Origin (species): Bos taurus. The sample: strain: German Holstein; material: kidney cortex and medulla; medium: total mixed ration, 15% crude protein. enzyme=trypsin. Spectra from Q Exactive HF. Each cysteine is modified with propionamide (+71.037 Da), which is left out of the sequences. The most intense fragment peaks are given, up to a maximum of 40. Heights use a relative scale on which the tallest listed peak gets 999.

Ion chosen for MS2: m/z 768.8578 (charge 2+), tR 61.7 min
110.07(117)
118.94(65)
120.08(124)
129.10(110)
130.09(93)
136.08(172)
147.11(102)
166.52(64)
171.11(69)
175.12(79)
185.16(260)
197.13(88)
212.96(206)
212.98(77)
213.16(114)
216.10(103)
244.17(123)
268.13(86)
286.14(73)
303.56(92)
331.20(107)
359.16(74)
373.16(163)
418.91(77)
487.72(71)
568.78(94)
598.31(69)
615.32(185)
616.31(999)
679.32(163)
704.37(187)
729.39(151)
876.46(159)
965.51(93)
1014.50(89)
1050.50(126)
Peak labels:
147.11	y1
244.17	y2
616.31	y5
729.39	y6
876.46	y7
1050.50	y8
286.14	b3
129.10	y1-H2O
130.09	y1-NH3
598.31	y5-H2O
268.13	b3-H2O
373.16	PCT internal
120.08	F immonium
Potential peptides:
* GDLSNCFIPCTPK | 90%
Modified residues: only the fixed ones
Formula: C66H105N17O21S2
Explained intensity: 47%
Backbone bonds with an ion: 7 of 12
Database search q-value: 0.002
Protein match: C-1-tetrahydrofolate synthase, cytoplasmic (MTHFD1, A4FUD0)
Location: 138-150
Precursor neutral mass: 1535.701 Da
Residues whose order the peaks leave open: G1-L3, S4-N5, P9-T11